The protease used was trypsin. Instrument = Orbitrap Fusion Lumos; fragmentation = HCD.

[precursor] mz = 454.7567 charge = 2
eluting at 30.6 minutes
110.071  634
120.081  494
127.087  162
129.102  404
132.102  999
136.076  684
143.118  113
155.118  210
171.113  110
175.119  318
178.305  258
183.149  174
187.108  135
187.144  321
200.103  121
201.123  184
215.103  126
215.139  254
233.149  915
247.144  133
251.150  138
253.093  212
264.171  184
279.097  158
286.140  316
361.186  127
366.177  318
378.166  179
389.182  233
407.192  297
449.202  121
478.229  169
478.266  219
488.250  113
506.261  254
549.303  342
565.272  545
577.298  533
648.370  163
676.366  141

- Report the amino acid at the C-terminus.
  L/I = leucine or isoleucine.

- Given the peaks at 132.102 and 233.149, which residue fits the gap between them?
  The gap comes to 101.047. The residue that fits is threonine (T), residue mass 101.048.

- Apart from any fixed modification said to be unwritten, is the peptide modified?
  No modification to report.

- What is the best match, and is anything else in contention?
  1) KYDVAVTL [99%]

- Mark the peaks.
  * 132.10 = y1
* 136.08 = immonium Y
* 143.12 = VA-CO internal
* 171.11 = VA internal
* 187.11 = DV-CO internal
* 201.12 = VT internal
* 215.10 = DV internal
* 215.14 = y2-H2O
* 233.15 = y2
* 264.17 = a2
* 279.10 = YD internal
* 286.14 = DVA internal
* 378.17 = YDV internal
* 389.18 = b3-H2O
* 407.19 = b3
* 449.20 = YDVA internal
* 478.27 = a4
* 488.25 = b4-H2O
* 506.26 = b4
* 549.30 = a5
* 577.30 = b5
* 648.37 = a6
* 676.37 = b6

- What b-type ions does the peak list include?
  b3, b4, b5 and b6.